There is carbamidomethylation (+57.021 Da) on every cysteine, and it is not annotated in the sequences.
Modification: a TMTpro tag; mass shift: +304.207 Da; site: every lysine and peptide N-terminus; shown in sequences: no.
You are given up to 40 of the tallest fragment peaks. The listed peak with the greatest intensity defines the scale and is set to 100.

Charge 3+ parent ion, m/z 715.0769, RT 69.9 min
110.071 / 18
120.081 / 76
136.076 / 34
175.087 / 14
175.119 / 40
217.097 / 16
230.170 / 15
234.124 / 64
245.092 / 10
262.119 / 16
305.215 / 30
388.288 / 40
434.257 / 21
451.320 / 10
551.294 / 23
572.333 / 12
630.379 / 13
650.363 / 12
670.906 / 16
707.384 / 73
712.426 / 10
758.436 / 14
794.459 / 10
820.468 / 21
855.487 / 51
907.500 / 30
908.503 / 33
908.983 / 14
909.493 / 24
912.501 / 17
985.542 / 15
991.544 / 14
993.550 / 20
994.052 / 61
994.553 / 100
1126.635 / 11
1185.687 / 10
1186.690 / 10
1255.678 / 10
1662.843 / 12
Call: EPVQLETLSIRGNNIR [90%]
Modifications: only the fixed ones; Formula: C86[13C]7H160N26[15N]2O29; Calculated mass: 2142.2082 Da; Precursor error: +0.3 ppm; Matched intensity: 21%; Bond coverage: 5 of 15; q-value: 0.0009; Protein's organism: Mus musculus; Precursor neutral mass: 2142.209 Da; Stretches of unproven order: P2-V3, L5-E6, T7-I15
Annotation:
110.071 / 18 = ?
120.081 / 76 = ?
136.076 / 34 = ?
175.087 / 14 = ?
175.119 / 40 = y1+
217.097 / 16 = ?
230.170 / 15 = ?
234.124 / 64 = ?
245.092 / 10 = ?
262.119 / 16 = ?
305.215 / 30 = tag ion
388.288 / 40 = ?
434.257 / 21 = b1+
451.320 / 10 = ?
551.294 / 23 = ?
572.333 / 12 = y10++
630.379 / 13 = b3+
650.363 / 12 = ?
670.906 / 16 = ?
707.384 / 73 = ?
712.426 / 10 = ?
758.436 / 14 = b4+
794.459 / 10 = ?
820.468 / 21 = ?
855.487 / 51 = y15++
907.500 / 30 = ?
908.503 / 33 = ?
908.983 / 14 = ?
909.493 / 24 = ?
912.501 / 17 = y8-NH3+
985.542 / 15 = ?
991.544 / 14 = ?
993.550 / 20 = ?
994.052 / 61 = ?
994.553 / 100 = ?
1126.635 / 11 = y10-NH3+
1185.687 / 10 = ?
1186.690 / 10 = ?
1255.678 / 10 = y11-NH3+
1662.843 / 12 = ?

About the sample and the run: The study's record names Acyrthosiphon pisum and Mus musculus. Sample conditions: material: tissue membrane protein fraction (pooled TMT mix of six tissues); tmt channels: kidney, heart, brain, liver, brown adipose tissue, white adipose tissue (2 replicates each), tissue mixture; extract: SDC-ACE enriched de-palmitoylated peptides; method: TMTpro labelling, high pH RP fractionation, Orbitrap Exploris 480, HCD; fraction: high pH fraction 04. The proteins were cleaved with trypsin. Acquired with HCD fragmentation.